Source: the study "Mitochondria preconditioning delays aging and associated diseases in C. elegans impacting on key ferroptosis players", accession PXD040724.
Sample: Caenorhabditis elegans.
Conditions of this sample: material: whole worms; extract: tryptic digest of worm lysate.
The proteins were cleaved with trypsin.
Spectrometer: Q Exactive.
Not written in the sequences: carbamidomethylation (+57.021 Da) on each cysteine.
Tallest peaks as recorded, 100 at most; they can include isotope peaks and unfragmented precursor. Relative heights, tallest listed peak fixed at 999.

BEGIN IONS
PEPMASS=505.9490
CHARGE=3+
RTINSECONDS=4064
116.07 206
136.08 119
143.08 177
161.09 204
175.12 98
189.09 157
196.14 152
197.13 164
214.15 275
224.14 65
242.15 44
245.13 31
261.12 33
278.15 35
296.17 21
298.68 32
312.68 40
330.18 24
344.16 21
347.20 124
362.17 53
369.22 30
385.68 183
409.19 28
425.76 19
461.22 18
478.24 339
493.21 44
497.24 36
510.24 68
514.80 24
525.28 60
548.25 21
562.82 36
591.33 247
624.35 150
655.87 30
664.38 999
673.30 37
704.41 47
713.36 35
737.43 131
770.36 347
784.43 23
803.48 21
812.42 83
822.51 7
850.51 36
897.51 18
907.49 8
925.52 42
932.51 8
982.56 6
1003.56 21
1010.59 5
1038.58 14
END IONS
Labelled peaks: 175.12 is y1, 347.20 is y3, 478.24 is y4, 591.33 is y5, 296.17 is y5²⁺, 704.41 is y6, 803.48 is y7, 1003.56 is y9, 664.38 is y12²⁺, 189.09 is b2, 713.36 is b7, 812.42 is b8, 925.52 is b9, 330.18 is y3-NH3, 461.22 is y4-NH3, 655.87 is y12-NH3²⁺, 161.09 is a2, 784.43 is a8, 897.51 is a9, 245.13 is internal-IM, 525.28 is internal-PARAE, 624.35 is internal-PARAEV
Assignment: STPARAEVIIMATR [99%]
Mods: none
Error: +0.8 ppm
Matched intensity: 53%
Bonds covered: 8 of 13
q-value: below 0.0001
From protein: Small ribosomal subunit protein uS3 (rps-3, P48152)
Precursor neutral mass: 1514.825 Da
Order taken from the database: S1-T2, P3-R5, A6-E7, A12-T13